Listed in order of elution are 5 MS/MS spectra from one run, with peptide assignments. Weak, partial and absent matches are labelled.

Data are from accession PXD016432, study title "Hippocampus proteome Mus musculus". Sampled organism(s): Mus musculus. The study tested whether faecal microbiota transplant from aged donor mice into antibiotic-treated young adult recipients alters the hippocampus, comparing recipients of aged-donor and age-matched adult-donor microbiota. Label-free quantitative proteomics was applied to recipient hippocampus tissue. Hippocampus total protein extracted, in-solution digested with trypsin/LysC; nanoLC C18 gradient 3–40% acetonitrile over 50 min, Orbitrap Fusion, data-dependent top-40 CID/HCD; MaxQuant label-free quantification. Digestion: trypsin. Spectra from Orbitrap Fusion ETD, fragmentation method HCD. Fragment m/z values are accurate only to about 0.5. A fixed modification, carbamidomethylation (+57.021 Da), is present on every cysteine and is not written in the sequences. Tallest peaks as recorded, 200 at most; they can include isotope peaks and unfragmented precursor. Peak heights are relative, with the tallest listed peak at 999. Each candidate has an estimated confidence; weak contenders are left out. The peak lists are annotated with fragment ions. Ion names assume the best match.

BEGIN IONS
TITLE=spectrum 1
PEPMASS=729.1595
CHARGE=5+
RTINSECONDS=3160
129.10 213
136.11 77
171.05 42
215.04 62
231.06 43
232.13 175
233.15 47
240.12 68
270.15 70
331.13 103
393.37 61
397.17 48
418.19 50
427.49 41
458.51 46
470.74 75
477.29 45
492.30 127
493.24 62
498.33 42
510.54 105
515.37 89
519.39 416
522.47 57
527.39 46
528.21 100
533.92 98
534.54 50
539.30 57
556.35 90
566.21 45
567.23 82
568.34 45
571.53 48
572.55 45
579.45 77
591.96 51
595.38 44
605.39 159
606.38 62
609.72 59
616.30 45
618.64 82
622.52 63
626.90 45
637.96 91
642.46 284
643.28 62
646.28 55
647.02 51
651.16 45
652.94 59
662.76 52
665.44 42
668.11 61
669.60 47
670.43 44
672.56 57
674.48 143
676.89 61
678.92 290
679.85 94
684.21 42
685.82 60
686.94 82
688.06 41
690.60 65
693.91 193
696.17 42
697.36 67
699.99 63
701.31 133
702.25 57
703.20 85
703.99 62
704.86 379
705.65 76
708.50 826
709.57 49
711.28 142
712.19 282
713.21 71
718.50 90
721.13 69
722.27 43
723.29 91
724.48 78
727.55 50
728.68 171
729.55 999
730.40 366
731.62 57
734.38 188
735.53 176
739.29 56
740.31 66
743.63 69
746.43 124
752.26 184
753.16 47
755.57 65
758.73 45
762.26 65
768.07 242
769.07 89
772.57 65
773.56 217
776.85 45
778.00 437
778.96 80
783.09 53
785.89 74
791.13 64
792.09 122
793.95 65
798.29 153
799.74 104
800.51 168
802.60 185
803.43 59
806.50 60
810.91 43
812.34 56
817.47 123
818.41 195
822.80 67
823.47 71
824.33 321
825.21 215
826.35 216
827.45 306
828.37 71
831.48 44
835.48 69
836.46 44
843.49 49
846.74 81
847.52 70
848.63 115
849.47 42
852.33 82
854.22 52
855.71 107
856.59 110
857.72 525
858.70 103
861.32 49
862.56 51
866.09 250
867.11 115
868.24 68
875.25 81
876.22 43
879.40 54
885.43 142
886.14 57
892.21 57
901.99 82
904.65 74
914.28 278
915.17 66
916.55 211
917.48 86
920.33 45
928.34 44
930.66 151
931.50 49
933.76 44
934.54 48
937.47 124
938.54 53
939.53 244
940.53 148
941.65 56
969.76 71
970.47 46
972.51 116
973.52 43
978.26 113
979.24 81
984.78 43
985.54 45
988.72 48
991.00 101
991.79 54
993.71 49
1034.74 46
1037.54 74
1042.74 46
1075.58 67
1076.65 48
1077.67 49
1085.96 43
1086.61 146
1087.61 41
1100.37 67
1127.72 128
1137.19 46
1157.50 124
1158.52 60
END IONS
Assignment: no confident match

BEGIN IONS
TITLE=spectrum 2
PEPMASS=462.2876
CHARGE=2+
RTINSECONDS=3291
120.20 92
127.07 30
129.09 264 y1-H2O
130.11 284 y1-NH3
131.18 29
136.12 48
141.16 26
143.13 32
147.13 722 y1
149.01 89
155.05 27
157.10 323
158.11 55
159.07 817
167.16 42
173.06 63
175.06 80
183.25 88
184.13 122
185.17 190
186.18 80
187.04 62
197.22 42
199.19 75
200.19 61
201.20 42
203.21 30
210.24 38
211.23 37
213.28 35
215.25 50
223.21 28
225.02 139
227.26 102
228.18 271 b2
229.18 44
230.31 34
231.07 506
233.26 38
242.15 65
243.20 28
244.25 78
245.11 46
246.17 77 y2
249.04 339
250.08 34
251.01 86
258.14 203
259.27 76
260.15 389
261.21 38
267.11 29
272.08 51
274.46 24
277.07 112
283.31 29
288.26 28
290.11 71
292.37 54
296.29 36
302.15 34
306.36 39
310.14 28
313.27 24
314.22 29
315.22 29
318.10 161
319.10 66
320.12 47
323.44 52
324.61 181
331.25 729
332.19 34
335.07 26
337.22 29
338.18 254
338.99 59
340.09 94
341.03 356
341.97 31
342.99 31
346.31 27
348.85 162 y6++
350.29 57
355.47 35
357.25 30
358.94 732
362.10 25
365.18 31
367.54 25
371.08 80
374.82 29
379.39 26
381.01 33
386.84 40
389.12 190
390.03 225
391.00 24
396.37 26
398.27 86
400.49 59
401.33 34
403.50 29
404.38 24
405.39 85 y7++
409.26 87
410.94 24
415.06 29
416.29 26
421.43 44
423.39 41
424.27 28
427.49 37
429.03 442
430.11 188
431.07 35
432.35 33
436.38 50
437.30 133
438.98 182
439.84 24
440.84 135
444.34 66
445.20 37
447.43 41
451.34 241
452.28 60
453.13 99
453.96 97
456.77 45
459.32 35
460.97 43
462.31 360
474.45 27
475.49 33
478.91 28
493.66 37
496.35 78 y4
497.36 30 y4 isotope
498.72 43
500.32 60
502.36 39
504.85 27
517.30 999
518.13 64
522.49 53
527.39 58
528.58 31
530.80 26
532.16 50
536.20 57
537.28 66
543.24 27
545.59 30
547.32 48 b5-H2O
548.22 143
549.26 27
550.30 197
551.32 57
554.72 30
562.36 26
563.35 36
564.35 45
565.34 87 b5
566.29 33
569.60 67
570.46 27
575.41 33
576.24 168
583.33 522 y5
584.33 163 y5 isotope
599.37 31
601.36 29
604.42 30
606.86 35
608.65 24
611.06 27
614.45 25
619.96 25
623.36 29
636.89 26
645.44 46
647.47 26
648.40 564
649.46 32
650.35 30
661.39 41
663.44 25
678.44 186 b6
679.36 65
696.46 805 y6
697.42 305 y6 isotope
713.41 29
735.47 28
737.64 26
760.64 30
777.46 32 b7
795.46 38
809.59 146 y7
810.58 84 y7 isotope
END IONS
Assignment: [+43.0058]-AILSHLVK
Conf.: fairly confident
Other possibilities: n/a

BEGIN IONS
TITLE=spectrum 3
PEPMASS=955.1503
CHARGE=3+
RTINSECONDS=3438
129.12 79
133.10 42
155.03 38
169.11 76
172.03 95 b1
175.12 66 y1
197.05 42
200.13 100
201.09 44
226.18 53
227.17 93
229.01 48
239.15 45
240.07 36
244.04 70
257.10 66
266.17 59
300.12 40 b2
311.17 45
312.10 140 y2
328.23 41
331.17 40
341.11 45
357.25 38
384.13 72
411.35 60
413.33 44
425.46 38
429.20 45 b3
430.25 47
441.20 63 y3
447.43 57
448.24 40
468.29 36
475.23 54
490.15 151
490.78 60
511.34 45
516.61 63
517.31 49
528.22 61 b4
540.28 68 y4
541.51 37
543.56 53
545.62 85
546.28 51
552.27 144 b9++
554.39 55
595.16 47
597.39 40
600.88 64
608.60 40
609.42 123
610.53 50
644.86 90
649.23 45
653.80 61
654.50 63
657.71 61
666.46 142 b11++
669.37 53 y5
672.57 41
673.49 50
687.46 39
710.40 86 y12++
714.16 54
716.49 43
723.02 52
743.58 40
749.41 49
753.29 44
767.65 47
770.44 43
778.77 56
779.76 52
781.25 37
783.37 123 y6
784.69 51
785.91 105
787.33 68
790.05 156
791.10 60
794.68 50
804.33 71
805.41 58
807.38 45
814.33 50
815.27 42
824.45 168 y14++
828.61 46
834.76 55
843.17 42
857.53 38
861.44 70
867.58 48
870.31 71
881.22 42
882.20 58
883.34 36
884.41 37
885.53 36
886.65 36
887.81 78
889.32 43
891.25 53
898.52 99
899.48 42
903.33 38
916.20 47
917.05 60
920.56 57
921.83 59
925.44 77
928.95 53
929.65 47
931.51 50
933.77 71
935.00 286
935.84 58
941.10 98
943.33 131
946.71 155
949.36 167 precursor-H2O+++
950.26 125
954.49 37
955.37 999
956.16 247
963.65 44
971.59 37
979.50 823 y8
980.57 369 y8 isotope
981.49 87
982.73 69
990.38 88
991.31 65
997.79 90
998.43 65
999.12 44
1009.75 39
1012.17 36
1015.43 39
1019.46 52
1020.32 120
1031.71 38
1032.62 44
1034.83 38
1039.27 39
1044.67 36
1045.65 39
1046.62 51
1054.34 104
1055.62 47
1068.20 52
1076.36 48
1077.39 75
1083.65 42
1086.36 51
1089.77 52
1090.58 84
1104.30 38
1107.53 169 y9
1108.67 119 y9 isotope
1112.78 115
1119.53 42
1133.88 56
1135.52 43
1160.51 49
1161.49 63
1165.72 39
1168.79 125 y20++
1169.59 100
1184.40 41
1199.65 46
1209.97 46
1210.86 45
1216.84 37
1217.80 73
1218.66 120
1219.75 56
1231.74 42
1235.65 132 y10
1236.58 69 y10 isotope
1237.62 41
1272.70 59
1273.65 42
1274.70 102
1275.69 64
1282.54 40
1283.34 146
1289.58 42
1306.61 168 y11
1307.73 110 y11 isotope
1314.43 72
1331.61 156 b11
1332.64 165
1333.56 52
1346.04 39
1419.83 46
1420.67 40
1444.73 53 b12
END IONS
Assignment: [+43.0058]-QKEVNENFAIDLIAQQPVNEVEHR
Conf.: tentative
Other possibilities: n/a

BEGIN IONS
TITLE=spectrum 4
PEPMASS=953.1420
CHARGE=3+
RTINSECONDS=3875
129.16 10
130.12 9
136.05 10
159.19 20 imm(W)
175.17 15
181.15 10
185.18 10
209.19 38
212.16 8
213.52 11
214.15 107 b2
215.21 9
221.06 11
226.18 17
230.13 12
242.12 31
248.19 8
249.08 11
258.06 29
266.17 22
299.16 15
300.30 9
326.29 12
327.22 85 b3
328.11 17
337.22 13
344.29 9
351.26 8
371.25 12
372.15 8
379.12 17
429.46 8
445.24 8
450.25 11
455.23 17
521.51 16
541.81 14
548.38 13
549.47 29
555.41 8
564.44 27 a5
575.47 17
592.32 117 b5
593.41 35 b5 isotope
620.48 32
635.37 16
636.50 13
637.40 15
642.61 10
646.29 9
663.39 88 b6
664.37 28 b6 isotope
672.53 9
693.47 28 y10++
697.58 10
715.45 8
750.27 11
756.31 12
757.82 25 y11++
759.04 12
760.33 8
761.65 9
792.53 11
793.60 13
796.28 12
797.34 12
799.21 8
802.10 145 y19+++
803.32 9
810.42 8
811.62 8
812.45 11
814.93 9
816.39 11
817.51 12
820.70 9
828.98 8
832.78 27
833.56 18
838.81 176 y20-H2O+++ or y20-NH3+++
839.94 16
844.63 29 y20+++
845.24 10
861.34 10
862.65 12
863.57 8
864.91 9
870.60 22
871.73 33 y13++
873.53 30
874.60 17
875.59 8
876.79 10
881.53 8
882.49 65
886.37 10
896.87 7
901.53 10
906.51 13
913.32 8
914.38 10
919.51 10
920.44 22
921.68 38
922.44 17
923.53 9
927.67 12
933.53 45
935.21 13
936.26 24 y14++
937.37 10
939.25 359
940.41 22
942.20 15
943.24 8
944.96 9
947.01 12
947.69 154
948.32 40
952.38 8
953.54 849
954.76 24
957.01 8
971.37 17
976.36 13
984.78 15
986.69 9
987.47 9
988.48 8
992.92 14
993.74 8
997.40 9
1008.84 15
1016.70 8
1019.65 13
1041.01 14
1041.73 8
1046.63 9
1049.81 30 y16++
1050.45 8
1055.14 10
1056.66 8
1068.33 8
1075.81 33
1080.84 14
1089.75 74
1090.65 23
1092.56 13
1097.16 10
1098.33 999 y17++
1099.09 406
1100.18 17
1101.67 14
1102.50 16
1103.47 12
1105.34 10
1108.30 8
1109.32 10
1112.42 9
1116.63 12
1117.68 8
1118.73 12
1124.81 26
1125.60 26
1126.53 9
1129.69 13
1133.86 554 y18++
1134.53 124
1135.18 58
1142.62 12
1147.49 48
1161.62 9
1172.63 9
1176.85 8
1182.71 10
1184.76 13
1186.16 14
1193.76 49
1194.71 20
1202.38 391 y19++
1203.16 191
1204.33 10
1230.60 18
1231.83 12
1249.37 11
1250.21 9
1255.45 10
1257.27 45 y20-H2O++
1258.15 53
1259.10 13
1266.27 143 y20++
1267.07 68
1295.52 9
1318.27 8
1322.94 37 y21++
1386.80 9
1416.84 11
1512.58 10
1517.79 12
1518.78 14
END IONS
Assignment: [+43.0058]-GIIQHAPNLENIELYWNSYNNRR
Conf.: tentative
Other possibilities: n/a

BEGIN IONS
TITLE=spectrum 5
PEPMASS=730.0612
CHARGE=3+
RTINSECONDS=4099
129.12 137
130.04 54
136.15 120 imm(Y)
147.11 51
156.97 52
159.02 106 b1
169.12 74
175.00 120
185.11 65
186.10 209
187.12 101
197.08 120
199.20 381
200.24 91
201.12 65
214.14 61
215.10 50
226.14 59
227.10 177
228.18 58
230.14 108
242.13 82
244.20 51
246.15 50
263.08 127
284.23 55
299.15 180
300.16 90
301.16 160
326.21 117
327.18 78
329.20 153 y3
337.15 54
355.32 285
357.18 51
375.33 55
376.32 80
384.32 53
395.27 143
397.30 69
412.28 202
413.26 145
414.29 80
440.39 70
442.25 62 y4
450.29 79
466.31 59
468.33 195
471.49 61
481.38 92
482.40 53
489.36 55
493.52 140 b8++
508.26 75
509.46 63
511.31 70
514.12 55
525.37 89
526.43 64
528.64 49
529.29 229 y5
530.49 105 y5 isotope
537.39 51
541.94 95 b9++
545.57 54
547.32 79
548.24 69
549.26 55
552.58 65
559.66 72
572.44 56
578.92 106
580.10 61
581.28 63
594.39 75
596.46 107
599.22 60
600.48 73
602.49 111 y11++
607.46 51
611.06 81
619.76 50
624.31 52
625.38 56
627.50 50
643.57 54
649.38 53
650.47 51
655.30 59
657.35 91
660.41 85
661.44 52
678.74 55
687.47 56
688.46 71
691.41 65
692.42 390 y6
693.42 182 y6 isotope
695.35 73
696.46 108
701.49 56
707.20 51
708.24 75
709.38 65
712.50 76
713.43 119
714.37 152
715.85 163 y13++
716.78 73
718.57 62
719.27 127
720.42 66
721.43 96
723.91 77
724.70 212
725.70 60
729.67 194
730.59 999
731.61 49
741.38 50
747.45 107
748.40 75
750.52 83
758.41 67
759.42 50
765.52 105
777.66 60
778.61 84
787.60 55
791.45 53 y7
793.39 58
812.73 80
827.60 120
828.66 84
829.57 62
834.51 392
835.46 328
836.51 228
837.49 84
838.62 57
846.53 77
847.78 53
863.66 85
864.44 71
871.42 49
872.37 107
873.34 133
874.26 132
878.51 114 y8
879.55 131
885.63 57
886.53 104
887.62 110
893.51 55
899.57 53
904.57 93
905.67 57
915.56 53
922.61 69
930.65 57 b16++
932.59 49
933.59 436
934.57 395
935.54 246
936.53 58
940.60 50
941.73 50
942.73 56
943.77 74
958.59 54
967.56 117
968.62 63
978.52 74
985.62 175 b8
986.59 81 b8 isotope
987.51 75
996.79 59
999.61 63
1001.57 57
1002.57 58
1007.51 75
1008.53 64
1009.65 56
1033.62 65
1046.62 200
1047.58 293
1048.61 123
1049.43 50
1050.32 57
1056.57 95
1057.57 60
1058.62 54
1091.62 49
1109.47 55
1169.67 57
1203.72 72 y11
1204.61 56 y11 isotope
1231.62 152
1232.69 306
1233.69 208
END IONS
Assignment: [+43.0058]-DLDKPFLLPVESVYSIPGR
Conf.: fairly confident
Other possibilities: n/a